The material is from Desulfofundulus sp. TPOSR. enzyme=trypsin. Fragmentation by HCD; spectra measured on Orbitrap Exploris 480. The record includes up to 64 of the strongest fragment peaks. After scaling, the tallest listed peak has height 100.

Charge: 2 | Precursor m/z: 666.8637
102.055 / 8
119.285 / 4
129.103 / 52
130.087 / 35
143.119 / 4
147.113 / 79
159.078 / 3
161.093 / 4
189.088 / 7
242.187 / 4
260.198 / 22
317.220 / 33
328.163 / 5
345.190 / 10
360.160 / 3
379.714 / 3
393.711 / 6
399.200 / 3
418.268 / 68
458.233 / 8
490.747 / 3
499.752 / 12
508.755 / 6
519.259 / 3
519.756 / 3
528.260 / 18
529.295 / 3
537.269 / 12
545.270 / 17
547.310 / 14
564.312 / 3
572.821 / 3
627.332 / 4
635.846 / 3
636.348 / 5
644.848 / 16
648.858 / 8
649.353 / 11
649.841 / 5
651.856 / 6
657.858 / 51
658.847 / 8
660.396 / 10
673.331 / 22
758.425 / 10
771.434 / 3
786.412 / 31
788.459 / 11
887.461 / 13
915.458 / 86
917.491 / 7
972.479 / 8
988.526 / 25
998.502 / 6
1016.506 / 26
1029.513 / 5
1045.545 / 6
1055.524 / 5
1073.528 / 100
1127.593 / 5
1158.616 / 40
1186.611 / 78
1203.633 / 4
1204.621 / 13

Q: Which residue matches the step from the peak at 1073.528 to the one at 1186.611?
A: The spacing comes out at 113.083. That corresponds to leucine or isoleucine (L/I), residue mass 113.084.

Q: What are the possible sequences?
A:
- STRAEQLETGLK [0.99]

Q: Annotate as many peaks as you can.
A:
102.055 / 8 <E immonium>
119.285 / 4 <n/a>
129.103 / 52 <y1-18>
130.087 / 35 <y1-17>
143.119 / 4 <n/a>
147.113 / 79 <y1>
159.078 / 3 <TG internal>
161.093 / 4 <a2>
189.088 / 7 <b2>
242.187 / 4 <y2-18>
260.198 / 22 <y2>
317.220 / 33 <y3>
328.163 / 5 <b3-17>
345.190 / 10 <b3>
360.160 / 3 <n/a>
379.714 / 3 <n/a>
393.711 / 6 <b7^2>
399.200 / 3 <b4-17>
418.268 / 68 <y4>
458.233 / 8 <b8^2>
490.747 / 3 <n/a>
499.752 / 12 <b9-18^2>
508.755 / 6 <b9^2>
519.259 / 3 <n/a>
519.756 / 3 <n/a>
528.260 / 18 <b10-18^2>
529.295 / 3 <y5-18>
537.269 / 12 <b10^2>
545.270 / 17 <b5>
547.310 / 14 <y5>
564.312 / 3 <y10-17^2>
572.821 / 3 <y10^2>
627.332 / 4 <n/a>
635.846 / 3 <n/a>
636.348 / 5 <n/a>
644.848 / 16 <n/a>
648.858 / 8 <n/a>
649.353 / 11 <n/a>
649.841 / 5 <n/a>
651.856 / 6 <n/a>
657.858 / 51 <parent-18^2>
658.847 / 8 <n/a>
660.396 / 10 <y6>
673.331 / 22 <b6>
758.425 / 10 <n/a>
771.434 / 3 <y7-17>
786.412 / 31 <b7>
788.459 / 11 <y7>
887.461 / 13 <a8>
915.458 / 86 <b8>
917.491 / 7 <y8>
972.479 / 8 <n/a>
988.526 / 25 <n/a>
998.502 / 6 <b9-18>
1016.506 / 26 <b9>
1029.513 / 5 <n/a>
1045.545 / 6 <n/a>
1055.524 / 5 <b10-18>
1073.528 / 100 <b10>
1127.593 / 5 <n/a>
1158.616 / 40 <a11>
1186.611 / 78 <b11>
1203.633 / 4 <n/a>
1204.621 / 13 <n/a>

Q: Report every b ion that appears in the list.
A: b2, b3, b5, b6, b7, b8, b9, b10 and b11.

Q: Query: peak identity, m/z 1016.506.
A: m/z 1016.506 = b9; the first 9 residues (STRAEQLET), charge 1+.